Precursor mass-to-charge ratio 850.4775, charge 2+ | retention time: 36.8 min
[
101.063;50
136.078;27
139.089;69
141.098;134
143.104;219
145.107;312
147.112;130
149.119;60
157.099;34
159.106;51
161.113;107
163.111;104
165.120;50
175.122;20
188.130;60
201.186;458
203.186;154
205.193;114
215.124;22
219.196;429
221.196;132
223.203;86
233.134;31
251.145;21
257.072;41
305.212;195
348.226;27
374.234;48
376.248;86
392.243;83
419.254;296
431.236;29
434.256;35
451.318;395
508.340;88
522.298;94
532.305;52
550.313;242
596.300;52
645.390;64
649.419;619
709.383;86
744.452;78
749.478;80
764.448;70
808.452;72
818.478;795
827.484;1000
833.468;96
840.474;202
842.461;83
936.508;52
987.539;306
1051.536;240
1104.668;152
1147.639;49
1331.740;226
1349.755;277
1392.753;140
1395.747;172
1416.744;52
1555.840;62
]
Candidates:
1. [iTRAQ8plex]-SGM[Oxidation]LVQDPTK[iTRAQ8plex] (confidence 0.99)
Modified residues: an iTRAQ 8-plex tag on the N-terminus, oxidation on M3 and an iTRAQ 8-plex tag on K10
Molecular formula: C59[13C]14H126N18[15N]2O23S
Mass error: -1.8 ppm
Share of listed intensity explained: 33%
Backbone bonds with an ion: 7 of 9
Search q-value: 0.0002
Measured neutral mass: 1698.940 Da
Fragment annotation:
m/z 305.212: intact tag
m/z 392.243: b1
m/z 451.318: y1
m/z 532.305: b3-CH4SO
m/z 596.300: b3
m/z 645.390: b4-CH4SO
m/z 649.419: y3
m/z 709.383: b4
m/z 744.452: b5-CH4SO
m/z 764.448: y4
m/z 808.452: b5
m/z 818.478: p-CH4SO²⁺
m/z 936.508: b6
m/z 987.539: b7-CH4SO
m/z 1051.536: b7

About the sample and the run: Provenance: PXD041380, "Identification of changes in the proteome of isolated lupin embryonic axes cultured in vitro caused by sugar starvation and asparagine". The study's record names Lupinus albus and Lupinus mutabilis. Sample conditions: material: embryonic axes; time: 96 h in vitro culture; medium: Heller medium. The peptides result from digestion with trypsin. Measurements were performed with Q Exactive as the instrument.